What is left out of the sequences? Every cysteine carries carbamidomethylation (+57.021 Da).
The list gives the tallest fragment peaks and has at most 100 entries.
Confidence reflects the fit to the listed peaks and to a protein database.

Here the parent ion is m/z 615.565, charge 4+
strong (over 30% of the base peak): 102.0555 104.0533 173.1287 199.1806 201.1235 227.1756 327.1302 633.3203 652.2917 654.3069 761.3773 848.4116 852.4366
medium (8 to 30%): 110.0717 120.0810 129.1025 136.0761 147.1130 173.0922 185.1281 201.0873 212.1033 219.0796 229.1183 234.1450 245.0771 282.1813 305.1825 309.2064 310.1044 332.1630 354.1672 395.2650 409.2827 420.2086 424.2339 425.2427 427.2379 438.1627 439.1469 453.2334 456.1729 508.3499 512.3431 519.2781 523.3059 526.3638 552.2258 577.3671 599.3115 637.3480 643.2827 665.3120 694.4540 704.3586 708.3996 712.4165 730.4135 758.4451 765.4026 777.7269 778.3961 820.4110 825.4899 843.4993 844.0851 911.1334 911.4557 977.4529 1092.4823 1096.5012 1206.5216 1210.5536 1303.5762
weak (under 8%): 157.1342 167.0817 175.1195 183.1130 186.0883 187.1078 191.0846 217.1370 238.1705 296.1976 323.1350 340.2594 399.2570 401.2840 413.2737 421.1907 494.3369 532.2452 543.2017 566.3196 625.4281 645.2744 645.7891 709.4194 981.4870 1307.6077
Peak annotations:
imm E: 102.06
imm M: 104.05
y1-H2O: 129.10
y1: 147.11
a2: 199.18
b2: 227.18
y2: 234.15
y3: 305.18
internal PND: 327.13
internal SML: 332.16
b3: 340.26
internal LSVV: 399.26
b4-H2O: 409.28
internal LLSV: 413.27
y4: 420.21
internal EPND: 456.17
b5-H2O: 508.35
y5: 519.28
b5: 526.36
internal PNDES: 543.20
b6: 625.43
y6: 633.32
y13-H2O 2+: 643.28
y13 2+: 652.29
b7-H2O: 694.45
y7: 704.36
y8: 761.38
precursor 3+: 820.41
b8-H2O: 825.49
b8: 843.50
y9: 848.41
y10: 977.45
y11: 1092.48
y12: 1206.52
y13: 1303.58
Ranking:
1) ILLSVVSMLAEPNDESGANVDASK 99%
Formula: C104H175N27O39S
Calculated mass: 2458.2261 Da
Explained intensity: 44%

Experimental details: Biological source: Homo sapiens. Recorded for this sample: extract: whole proteome; method: triplex SILAC (light/medium/heavy), basic reversed-phase fractionation, Q Exactive; silac mix: light DMSO, medium lenalidomide 1 uM, heavy lenalidomide 10 uM; fraction: 07. Digest: trypsin. Acquired with HCD fragmentation.